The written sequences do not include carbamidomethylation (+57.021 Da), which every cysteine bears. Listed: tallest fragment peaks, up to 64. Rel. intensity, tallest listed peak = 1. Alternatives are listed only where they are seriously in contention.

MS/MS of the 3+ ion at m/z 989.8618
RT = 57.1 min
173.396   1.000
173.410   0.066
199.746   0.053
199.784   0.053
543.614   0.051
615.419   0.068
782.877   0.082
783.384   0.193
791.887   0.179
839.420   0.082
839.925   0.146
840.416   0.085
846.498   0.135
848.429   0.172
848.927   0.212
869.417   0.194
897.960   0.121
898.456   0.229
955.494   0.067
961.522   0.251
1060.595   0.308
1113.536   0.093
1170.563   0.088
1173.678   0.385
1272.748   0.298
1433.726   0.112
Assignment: ASPLYHAEPFGPVDTLVIVDTTAELLAK - strong
Theoretical neutral mass: 2966.5641 Da | Matched intensity: 63% | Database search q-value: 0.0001 | Protein: 4-(Hydroxymethyl)benzenesulfonate dehydrogenase TsaD1 (tsaD1, A0A0D8FVS9) | Residues: 394-421 | Taxon: Ferrimicrobium acidiphilum | Measured neutral mass: 2966.564 Da
Matched peaks:
782.877,b15-H2O++
791.887,b15++
839.420,b16-H2O++
839.925,b16-H2O++ 13C
846.498,y8
848.429,b16++
848.927,b16++ 13C
869.417,b8
897.960,b17++
898.456,b17++ 13C
961.522,y9
1060.595,y10
1113.536,b10
1170.563,b11
1173.678,y11
1272.748,y12

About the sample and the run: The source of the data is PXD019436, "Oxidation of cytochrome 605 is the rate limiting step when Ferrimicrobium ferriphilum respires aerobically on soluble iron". Organism: Ferrimicrobium acidiphilum DSM 19497. Experimental condition: run type: fraction series; strain: DSM 19497; material: cells; fraction: basic reverse phase fraction 02. The digest was prepared with trypsin. Tandem mass spectra were obtained on Orbitrap Fusion by means of HCD fragmentation.